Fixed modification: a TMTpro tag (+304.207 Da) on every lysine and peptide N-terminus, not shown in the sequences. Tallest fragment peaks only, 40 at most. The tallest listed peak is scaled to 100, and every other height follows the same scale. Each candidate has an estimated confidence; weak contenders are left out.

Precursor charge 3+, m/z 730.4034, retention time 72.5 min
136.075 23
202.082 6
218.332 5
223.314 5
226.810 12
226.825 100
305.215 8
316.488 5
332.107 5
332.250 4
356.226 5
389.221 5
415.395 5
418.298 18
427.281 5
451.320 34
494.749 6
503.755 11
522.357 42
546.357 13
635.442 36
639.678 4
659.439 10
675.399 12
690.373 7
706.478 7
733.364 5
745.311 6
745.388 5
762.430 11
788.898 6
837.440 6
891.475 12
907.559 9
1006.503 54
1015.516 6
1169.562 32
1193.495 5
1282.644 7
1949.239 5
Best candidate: IQESEDYINSAIAK
Conf.: 0.99
Modifications: only the fixed ones
Molecular formula: C84[13C]14H159N19[15N]4O32
Theoretical neutral mass: 2188.1873 Da
Precursor mass error: +0.5 ppm
Share of listed intensity explained: 59%
Bonds covered: 12 of 13
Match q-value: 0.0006
Source protein: Putative response regulator (Bd1634, Q6MMJ4)
Taxon: Bdellovibrio bacteriovorus
Order not fixed by the main ion series: N9-S10
Identified fragments:
imm. Y: 136.075
int(NS): 202.082
intact tag: 305.215
int(SED): 332.107
b1: 418.298
y1: 451.320
y2: 522.357
b2: 546.357
y3: 635.442
b3: 675.399
y4: 706.478
b4: 762.430
b5: 891.475
y6: 907.559
b6: 1006.503
b7: 1169.562
b8: 1282.644

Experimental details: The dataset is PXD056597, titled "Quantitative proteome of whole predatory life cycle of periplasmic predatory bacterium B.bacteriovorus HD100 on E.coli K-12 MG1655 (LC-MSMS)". The sample was sourced from Bdellovibrio bacteriovorus HD100. Sample details: strain: HD100 and K-12 MG1655; material: cell pellet; genotype: wild type; medium: Ca/HEPES buffer. Digested with trypsin. MS instrument: Orbitrap Fusion Lumos.